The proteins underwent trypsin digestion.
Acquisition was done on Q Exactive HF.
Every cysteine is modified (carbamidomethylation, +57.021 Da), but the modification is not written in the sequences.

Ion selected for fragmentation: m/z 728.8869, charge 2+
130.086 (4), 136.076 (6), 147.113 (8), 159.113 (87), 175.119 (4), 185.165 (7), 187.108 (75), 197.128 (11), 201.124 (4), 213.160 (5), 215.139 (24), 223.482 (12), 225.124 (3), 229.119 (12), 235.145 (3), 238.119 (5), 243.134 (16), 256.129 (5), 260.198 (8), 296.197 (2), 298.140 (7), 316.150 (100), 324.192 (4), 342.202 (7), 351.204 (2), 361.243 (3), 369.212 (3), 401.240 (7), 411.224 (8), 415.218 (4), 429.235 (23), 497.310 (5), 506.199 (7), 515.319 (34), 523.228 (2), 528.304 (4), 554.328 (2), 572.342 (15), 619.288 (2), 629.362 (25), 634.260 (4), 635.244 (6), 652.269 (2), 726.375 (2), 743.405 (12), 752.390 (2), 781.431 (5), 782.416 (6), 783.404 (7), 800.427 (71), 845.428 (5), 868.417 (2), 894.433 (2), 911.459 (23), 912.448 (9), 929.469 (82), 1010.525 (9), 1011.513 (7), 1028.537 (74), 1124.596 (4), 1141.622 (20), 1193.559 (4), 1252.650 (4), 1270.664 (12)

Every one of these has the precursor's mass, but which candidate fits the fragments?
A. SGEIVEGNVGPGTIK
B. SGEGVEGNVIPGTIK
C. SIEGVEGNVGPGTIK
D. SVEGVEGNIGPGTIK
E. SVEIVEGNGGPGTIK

Choice E (SVEIVEGNGGPGTIK).

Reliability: 99%
Peaks accounted for:
mz,ion
316.150,b3
159.113,a2
929.469,y10
187.108,b2
1028.537,y11
800.427,y9
515.319,y5
629.362,y7
215.139,TI internal
429.235,b4
911.459,y10-H2O
1141.622,y12
243.134,EI internal
572.342,y6
1270.664,y13
229.119,VE internal
743.405,y8
197.128,TI-H2O internal
1010.525,y11-H2O
912.448,y10-NH3
260.198,y2
411.224,b4-H2O
147.113,y1
342.202,VEI internal
185.165,IV-CO internal
298.140,b3-H2O
783.404,y9-NH3
401.240,y4-NH3
1011.513,y11-NH3
782.416,y9-H2O
497.310,y5-H2O
213.160,IV internal
238.119,PGT-H2O internal
256.129,PGT internal
1124.596,y12-NH3
201.124,VE-CO internal
324.192,VEI-H2O internal
130.086,y1-NH3
1252.650,y13-H2O
528.304,b5
225.124,EI-H2O internal
369.212,PGTI internal
361.243,y3
554.328,y6-H2O
726.375,y8-NH3